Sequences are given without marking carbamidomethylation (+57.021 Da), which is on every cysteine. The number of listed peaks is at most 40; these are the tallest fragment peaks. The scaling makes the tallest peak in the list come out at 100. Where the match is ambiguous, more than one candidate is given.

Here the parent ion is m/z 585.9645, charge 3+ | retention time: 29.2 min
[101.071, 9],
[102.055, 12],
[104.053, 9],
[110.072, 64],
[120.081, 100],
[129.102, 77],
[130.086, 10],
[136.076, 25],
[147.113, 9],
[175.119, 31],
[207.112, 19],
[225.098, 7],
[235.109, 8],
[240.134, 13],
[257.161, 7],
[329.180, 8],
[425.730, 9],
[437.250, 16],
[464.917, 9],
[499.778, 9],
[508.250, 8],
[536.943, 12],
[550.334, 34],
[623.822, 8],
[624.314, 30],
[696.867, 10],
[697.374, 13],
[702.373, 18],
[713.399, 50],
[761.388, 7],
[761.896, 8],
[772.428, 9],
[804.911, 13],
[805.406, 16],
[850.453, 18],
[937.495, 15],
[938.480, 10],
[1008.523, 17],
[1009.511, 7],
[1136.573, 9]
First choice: FSEKQQASHYLYVR - 99%
Formula: C80H118N22O23
Calculated mass: 1754.8740 Da
Precursor mass error: -1.3 ppm
Backbone bonds with an ion: 11 of 13
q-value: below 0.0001
Protein match: Ribosomal RNA-processing protein 7 homolog A (RRP7A, Q9Y3A4)
Location: 30-43
Organism: Homo sapiens
Precursor neutral mass: 1754.872 Da
Residues whose order the peaks leave open: K4-Q5, Y12-V13
Fragment matches: 101.071 imm. Q | 102.055 imm. E | 110.072 imm. H | 120.081 imm. F | 136.076 imm. Y | 175.119 y1 | 207.112 a2 | 225.098 internal-SH | 235.109 b2 | 257.161 y2-NH3 | 425.730 y6²⁺ | 437.250 y3 | 464.917 y11³⁺ | 536.943 y13³⁺ | 550.334 y4 | 623.822 y10-H2O²⁺ | 624.314 y10-NH3²⁺ | 696.867 y11²⁺ | 697.374 y11²⁺ isotope | 713.399 y5 | 761.388 y12²⁺ | 761.896 y12²⁺ isotope | 804.911 y13²⁺ | 805.406 y13²⁺ isotope | 850.453 y6 | 937.495 y7 | 1008.523 y8 | 1136.573 y9

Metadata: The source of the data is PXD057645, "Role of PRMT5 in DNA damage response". Source species: Homo sapiens. Digestion was done with trypsin. Data were collected with HCD fragmentation on Orbitrap Exploris 240.